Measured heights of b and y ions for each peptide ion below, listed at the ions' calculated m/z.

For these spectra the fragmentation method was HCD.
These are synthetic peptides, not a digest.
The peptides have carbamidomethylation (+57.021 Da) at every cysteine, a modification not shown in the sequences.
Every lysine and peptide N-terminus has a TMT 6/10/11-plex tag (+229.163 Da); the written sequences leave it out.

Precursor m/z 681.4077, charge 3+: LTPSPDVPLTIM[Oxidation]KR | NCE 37
- 175.12  250 (y1)
- 266.69  100 (y2²⁺)
- 343.25  699 (b1)
- 444.30  949 (b2)
- 552.34  200 (y7²⁺)
- 601.88  549 (y8²⁺)
- 628.39  400 (b4)
- 707.92  100 (y10²⁺)
- 799.96  200 (y12²⁺)
- 840.47  999 (b6)
- 850.48  100 (y13²⁺)
- 939.53  300 (b7)
- 1103.68  100 (y7)

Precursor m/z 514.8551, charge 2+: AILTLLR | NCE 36
- 175.12  999 (y1)
- 288.20  60 (y2)
- 301.21  300 (b1)
- 401.29  50 (y3)
- 414.29  290 (b2)
- 502.33  80 (y4)
- 527.38  370 (b3)
- 615.42  180 (y5)
- 628.42  929 (b4)
- 728.50  240 (y6)
- 741.51  639 (b5)
- 854.59  220 (b6)

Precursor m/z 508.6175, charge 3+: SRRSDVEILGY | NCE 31
- 182.08  260 (y1)
- 239.10  210 (y2)
- 315.21  10 (b3²⁺)
- 352.19  10 (y3)
- 416.24  150 (b5²⁺)
- 465.77  20 (b6²⁺)
- 530.29  999 (b7²⁺)
- 586.83  529 (b8²⁺)
- 643.37  340 (b9²⁺)
- 671.89  360 (b10²⁺)

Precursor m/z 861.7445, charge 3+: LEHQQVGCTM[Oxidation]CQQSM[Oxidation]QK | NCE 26
- 369.21  154 (b4²⁺)
- 369.70  77 (y4²⁺)
- 376.28  538 (y1)
- 433.24  692 (b5²⁺)
- 433.73  307 (y5²⁺)
- 472.30  77 (b2)
- 482.77  461 (b6²⁺)
- 504.33  461 (y2)
- 511.29  230 (b7²⁺)
- 577.78  230 (y7²⁺)
- 591.30  230 (b8²⁺)
- 609.36  307 (b3)
- 641.82  154 (b9²⁺)
- 651.37  307 (y3)
- 701.82  154 (y9²⁺)
- 715.34  307 (b10²⁺)
- 737.41  307 (b4)
- 738.40  999 (y4)
- 795.36  307 (b11²⁺)
- 810.35  154 (y11²⁺)
- 859.39  461 (b12²⁺)
- 859.88  538 (y12²⁺)
- 865.47  384 (b5)
- 866.46  615 (y5)
- 923.42  538 (b13²⁺)
- 923.91  461 (y13²⁺)
- 964.54  538 (b6)
- 966.93  230 (b14²⁺)
- 994.52  230 (y6)
- 1021.56  154 (b7)
- 1040.45  77 (b15²⁺)
- 1104.48  154 (b16²⁺)
- 1154.55  307 (y7)
- 1181.59  154 (b8)
- 1282.64  77 (b9)
- 1619.68  154 (y11)

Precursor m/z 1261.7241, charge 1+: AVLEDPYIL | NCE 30
- 301.21  130 (b1)
- 400.28  230 (b2)
- 505.30  20 (y4)
- 513.36  160 (b3)
- 642.40  220 (b4)
- 749.37  20 (y6)
- 757.43  999 (b5)
- 854.48  50 (b6)
- 1017.55  150 (b7)
- 1130.63  90 (b8)

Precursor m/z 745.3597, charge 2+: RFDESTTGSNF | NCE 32
- 166.09  110 (y1)
- 280.13  190 (y2)
- 367.16  40 (y3)
- 386.27  70 (b1)
- 424.18  30 (y4)
- 432.72  60 (b5²⁺)
- 483.25  100 (b6²⁺)
- 525.23  50 (y5)
- 533.34  20 (b2)
- 533.77  130 (b7²⁺)
- 562.28  260 (b8²⁺)
- 605.80  490 (b9²⁺)
- 626.28  20 (y6)
- 648.37  480 (b3)
- 662.82  999 (b10²⁺)
- 777.41  150 (b4)
- 842.35  30 (y8)
- 864.44  70 (b5)
- 965.49  120 (b6)
- 1066.54  110 (b7)
- 1123.56  210 (b8)
- 1210.59  210 (b9)
- 1324.63  100 (b10)

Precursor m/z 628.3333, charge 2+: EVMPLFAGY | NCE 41
- 182.08  200 (y1)
- 239.10  130 (y2)
- 310.14  10 (y3)
- 359.21  220 (b1)
- 458.28  420 (b2)
- 589.32  999 (b3)
- 686.37  180 (b4)
- 799.46  470 (b5)
- 946.53  30 (b6)

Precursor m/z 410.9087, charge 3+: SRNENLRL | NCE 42
- 132.10  130 (y1)
- 237.16  300 (b2²⁺)
- 288.20  669 (y2)
- 294.18  140 (b3²⁺)
- 317.20  360 (b1)
- 358.70  589 (b4²⁺)
- 401.29  220 (y3)
- 415.72  999 (b5²⁺)
- 472.26  240 (b6²⁺)
- 473.30  80 (b2)
- 515.33  230 (y4)
- 644.37  110 (y5)
- 716.39  40 (b4)
- 758.42  200 (y6)
- 830.43  90 (b5)